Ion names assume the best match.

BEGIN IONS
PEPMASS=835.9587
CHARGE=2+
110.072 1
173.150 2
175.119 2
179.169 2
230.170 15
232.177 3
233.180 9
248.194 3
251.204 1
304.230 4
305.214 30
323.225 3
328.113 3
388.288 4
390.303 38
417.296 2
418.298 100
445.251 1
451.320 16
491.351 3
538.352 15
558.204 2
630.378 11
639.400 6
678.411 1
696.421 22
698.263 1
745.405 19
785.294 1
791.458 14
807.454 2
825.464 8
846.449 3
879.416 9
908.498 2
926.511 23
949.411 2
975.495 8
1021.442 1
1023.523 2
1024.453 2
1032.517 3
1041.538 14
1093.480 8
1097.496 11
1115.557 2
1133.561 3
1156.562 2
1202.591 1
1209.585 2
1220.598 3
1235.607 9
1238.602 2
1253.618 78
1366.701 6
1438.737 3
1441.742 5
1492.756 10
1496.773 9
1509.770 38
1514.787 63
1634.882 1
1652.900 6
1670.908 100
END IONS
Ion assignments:
mz,ion
305.214,tag ion
328.113,int PDD
390.303,a1
418.298,b1
451.320,y1
538.352,y2
558.204,int PDDTE
630.378,b3
639.400,y3
678.411,y4-H2O
696.421,y4
745.405,b4
807.454,y5-H2O
825.464,y5
846.449,b5
908.498,y6-H2O
926.511,y6
975.495,b6
1023.523,y7-H2O
1032.517,b7
1041.538,y7
1115.557,b8-H2O
1133.561,b8
1156.562,y8
1202.591,b9-H2O
1220.598,b9
1235.607,y9-H2O
1253.618,y9
1670.908,parent
Candidate peptides: {"[TMTpro]-LPDDTEGTSK[TMTpro]": "confident"}
Chemical formula: C59[13C]14H121N13[15N]4O26
Theoretical neutral mass: 1669.9020 Da
Precursor error: +0.5 ppm
Share of listed intensity explained: 68%
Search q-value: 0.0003
Species: Python bivittatus
Order taken from the database: none

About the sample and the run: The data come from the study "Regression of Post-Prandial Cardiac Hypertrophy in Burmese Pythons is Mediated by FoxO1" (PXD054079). The sample was prepared from Python bivittatus. Recorded for this sample: material: heart ventricle tissue; mixed: pooled feeding timepoints (TMT multiplex). Protein digestion was performed with trypsin. Instrument for these spectra: Q Exactive HF-X. Processing: isotope clusters collapsed and converted to charge 1; other peaks left as measured.